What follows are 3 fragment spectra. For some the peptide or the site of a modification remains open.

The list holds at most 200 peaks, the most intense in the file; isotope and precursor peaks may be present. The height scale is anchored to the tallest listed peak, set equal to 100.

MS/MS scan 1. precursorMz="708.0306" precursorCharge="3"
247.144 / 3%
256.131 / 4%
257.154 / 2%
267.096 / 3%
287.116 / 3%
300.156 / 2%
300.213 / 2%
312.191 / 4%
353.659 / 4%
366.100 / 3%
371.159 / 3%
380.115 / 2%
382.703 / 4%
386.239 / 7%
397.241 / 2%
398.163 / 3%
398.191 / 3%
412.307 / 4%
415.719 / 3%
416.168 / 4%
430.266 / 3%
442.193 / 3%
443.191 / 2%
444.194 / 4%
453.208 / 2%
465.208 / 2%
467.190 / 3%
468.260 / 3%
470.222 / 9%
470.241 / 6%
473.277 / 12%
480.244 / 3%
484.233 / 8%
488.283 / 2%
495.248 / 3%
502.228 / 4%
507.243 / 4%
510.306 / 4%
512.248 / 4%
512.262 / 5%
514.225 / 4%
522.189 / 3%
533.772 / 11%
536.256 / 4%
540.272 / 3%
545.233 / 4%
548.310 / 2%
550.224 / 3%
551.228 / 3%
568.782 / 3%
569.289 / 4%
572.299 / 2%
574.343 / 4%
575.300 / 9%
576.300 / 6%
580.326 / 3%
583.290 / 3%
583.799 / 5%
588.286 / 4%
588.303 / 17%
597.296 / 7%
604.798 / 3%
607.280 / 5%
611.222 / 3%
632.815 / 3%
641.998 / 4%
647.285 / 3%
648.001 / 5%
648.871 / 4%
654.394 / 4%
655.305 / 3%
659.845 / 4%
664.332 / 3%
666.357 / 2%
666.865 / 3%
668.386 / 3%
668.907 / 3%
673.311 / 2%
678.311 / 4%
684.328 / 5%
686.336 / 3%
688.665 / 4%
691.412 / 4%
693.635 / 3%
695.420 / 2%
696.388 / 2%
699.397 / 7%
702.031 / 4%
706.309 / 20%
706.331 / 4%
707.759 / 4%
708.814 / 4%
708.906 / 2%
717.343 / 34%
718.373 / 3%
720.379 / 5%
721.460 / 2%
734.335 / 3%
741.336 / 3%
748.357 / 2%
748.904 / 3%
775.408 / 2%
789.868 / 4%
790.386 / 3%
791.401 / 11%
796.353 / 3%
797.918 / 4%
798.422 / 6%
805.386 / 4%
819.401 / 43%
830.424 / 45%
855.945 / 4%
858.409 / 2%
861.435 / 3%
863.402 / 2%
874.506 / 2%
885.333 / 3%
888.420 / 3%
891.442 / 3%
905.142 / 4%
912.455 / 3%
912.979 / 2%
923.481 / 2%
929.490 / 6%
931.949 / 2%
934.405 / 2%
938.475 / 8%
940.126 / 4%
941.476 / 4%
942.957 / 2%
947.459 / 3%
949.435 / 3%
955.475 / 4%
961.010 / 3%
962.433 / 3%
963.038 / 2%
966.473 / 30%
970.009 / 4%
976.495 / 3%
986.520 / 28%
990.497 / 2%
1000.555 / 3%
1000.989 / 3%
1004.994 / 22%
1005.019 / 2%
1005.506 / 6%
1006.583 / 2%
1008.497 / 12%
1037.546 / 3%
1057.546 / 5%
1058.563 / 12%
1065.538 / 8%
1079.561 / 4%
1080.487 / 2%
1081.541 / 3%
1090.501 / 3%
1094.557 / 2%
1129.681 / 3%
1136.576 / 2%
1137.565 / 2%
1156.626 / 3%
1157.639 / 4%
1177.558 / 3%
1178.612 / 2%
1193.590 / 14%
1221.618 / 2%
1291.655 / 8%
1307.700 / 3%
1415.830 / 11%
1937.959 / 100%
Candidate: LAGGNDVGIFVAGVLEDSPAAK plus a sodium ion in place of a proton (+21.982 Da), site not determined (prob. 0.90)
Protein match: Tight junction protein 1 (Tjp1, P39447); Measured neutral mass: 2121.070 Da
Annotation:
- 386.239: y4
- 473.277: y5 +S
- 588.303: y6 +D
- 717.343: y7 +E
- 830.424: y8 +L
- 415.719: y8^2+
- 929.490: y9 +V
- 986.520: y10 +G
- 1057.546: y11 +A
- 1156.626: y12 +V
- 912.455: y18^2+
- 1937.959: y20 +GG
- 1004.994: y21^2+ +A
- 550.224: b6
- 706.309: b8 +VG
- 819.401: b9 +I
- 966.473: b10 +F
- 1065.538: b11 +V
- 1136.576: b12 +A
- 1193.590: b13 +G
- 931.949: y19-H2O^2+
- 949.435: b10-NH3
- 791.401: a9
- 938.475: a10
- 1037.546: a11
- 702.031: p-H2O^3+
- 247.144: internal FV
- 256.131: internal SPA
- 366.100: internal GGND[+21.9819]
- 371.159: internal DSPA

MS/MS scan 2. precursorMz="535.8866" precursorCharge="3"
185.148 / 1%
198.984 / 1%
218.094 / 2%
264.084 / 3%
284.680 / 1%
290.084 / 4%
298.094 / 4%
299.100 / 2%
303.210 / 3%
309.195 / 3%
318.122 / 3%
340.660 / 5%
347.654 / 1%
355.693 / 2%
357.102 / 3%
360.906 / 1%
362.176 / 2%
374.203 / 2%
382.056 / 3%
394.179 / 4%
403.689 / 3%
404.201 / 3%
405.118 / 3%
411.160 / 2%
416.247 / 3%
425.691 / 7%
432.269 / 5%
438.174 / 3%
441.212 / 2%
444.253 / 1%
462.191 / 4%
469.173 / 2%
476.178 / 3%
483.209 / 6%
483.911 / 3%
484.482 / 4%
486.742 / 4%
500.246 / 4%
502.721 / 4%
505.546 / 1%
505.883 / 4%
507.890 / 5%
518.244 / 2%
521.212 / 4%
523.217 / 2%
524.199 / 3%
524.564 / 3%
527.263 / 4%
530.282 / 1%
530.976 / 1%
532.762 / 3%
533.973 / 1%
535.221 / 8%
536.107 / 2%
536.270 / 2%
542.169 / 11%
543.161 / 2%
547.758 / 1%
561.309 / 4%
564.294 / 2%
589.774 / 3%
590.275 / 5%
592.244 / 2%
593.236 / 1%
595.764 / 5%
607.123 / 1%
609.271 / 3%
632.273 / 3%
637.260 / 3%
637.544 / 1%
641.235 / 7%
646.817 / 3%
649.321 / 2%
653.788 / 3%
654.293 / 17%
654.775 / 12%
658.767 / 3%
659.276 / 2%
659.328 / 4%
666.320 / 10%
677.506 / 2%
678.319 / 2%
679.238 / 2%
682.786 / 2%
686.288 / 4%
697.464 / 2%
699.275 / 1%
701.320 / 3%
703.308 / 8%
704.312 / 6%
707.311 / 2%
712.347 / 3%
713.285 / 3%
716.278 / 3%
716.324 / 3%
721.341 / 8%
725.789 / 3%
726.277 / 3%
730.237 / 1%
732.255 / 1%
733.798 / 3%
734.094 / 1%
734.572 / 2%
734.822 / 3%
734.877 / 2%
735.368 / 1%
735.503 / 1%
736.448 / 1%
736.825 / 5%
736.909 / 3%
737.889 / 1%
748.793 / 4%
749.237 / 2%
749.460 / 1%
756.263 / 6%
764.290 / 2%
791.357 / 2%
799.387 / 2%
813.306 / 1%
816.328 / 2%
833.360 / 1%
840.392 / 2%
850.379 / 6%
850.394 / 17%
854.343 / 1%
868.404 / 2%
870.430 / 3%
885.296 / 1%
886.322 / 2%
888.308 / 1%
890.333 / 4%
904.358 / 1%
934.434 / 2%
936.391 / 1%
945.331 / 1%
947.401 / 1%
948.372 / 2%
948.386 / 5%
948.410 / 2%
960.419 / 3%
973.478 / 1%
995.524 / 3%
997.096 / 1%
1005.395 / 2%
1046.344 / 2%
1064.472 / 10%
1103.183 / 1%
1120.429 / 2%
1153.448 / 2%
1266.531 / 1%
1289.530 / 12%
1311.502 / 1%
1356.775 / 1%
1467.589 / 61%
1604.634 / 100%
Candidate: HC[+57.0215]EDVN[+0.9840]EC[+57.0215]ETRR (prob. 0.99)
Error: +4.5 ppm; Protein match: Fibulin-2 (Fbln2, P37889); Measured neutral mass: 1604.638 Da; Order not shown by the fragments: H1-C2, E3-D4, T10-R11
Annotation:
- 432.269: y3 +TRR
- 561.309: y4 +E
- 721.341: y5 +C[+57.0215]
- 850.379: y6 +E
- 425.691: y6^2+
- 483.209: y7^2+ +N[+0.9840]
- 1064.472: y8 +V
- 654.775: y10^2+ +ED
- 298.094: b2 +HC[+57.0215]
- 542.169: b4 +ED
- 641.235: b5 +V
- 756.263: b6 +N[+0.9840]
- 885.296: b7 +E
- 716.278: b11^2+
- 833.360: y6-NH3
- 947.401: y7-H2O
- 948.386: y7-NH3
- 725.789: y11-H2O^2+
- 726.277: y11-NH3^2+
- 299.100: b2 isotope

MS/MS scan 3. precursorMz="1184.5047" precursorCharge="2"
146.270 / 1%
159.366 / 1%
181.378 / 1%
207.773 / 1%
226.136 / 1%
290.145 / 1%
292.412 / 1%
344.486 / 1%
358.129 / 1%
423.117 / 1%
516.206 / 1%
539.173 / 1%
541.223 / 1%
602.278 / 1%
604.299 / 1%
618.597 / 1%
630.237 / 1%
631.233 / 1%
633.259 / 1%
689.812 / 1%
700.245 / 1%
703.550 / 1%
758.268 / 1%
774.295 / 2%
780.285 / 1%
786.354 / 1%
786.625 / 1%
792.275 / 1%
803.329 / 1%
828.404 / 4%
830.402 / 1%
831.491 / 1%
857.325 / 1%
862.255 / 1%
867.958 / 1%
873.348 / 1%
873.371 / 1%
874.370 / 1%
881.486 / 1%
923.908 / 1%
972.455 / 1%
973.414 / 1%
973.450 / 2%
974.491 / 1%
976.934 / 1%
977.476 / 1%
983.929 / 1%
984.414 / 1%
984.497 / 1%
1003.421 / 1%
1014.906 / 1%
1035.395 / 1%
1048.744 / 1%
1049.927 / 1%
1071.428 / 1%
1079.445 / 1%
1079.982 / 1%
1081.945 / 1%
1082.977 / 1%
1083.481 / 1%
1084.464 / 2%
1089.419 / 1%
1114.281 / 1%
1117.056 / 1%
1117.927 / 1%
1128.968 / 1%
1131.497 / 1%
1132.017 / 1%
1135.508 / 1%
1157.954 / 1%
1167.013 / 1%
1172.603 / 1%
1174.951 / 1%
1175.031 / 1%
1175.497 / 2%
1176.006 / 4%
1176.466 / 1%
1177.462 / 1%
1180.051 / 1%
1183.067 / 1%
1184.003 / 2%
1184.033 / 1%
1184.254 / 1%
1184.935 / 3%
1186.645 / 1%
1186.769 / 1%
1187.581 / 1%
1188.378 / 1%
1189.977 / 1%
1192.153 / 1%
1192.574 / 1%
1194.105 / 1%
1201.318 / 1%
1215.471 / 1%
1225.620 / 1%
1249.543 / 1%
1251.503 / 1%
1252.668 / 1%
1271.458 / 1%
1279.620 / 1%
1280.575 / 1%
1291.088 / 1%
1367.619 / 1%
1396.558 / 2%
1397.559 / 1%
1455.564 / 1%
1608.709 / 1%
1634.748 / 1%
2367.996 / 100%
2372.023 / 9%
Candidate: AEAENN[+0.9840]SGVESSGYGSPGPTWDR (prob. 0.30) / AEAEN[+0.9840]NSGVESSGYGSPGPTWDR (prob. 0.25)
Measured neutral mass: 2366.995 Da
Annotation for the first candidate:
- 290.145: y2 +DR
- 828.404: y7
- 972.455: y9 +GS
- 1135.508: y10 +Y
- 984.414: y19^2+
- 1084.464: y21^2+ +AE
- 630.237: b6
- 774.295: b8 +SG
- 873.371: b9 +V
- 1176.466: b12 +ESS
- 1396.558: b14 +GY
- 700.245: b7-NH3
- 1071.428: b11-H2O
- 1215.471: b13-H2O
- 1175.497: p-H2O^2+
- 1176.006: p-NH3^2+
- 2367.996: p
- 1177.462: b12 isotope
- 1397.559: b14 isotope

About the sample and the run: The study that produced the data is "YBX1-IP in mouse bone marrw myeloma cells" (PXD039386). Sample from Mus musculus. Proteins interacting with YBX1 were immunoprecipitated from total lysate of mouse bone marrow myeloma cells using a YBX1 antibody and identified by mass spectrometry. Sample conditions: material: bone marrow myeloma cells; treatment: immunoprecipitation with anti-YBX1 antibody; extract: YBX1 immunoprecipitate, in-gel trypsin digest. The proteins had been digested by trypsin. The peptide ions were fragmented by CID; the mass spectrometer was Q Exactive HF.